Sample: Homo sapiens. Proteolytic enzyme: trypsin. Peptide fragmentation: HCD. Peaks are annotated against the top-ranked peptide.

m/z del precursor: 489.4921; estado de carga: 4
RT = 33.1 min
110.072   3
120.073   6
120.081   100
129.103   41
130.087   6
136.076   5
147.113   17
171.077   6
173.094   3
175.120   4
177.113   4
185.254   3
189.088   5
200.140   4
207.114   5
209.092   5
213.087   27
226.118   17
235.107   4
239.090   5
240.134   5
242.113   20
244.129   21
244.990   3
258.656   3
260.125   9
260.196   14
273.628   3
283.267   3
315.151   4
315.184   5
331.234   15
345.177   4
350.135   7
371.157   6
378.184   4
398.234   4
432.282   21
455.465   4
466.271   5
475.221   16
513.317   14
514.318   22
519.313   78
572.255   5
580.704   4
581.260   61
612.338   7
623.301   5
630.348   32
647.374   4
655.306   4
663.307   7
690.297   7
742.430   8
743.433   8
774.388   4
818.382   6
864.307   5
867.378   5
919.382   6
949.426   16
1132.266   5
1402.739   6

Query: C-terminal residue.
Lysine (K)

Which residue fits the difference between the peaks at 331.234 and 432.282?
The gap comes to 101.048. The residue that fits is threonine (T), residue mass 101.048.

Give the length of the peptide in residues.
17 residues long.

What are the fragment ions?
147.11 [y1 +K] | 260.20 [y2 +L] | 331.23 [y3 +A] | 432.28 [y4 +T] | 519.31 [y5 +S] | 647.37 [y6 +Q] | 244.13 [b2 +DK] | 345.18 [b3 +T] | 173.09 [b3^2] | 690.30 [b6 +SEE] | 818.38 [b7 +K] | 949.43 [b8 +M] | 475.22 [b8^2] | 581.26 [b10^2 +PD] | 129.10 [y1-H2O] | 130.09 [y1-NH3] | 630.35 [y6-NH3] | 315.18 [y6-H2O^2] | 226.12 [b2-H2O] | 572.26 [b10-H2O^2] | 171.08 [TS-H2O internal] | 189.09 [TS internal] | 213.09 [PD internal] | 242.11 [STA-H2O internal] | 260.13 [STA internal] | 120.08 [Imm-F]

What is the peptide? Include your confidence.
DKTSEEKMPDFQSTALK (99%)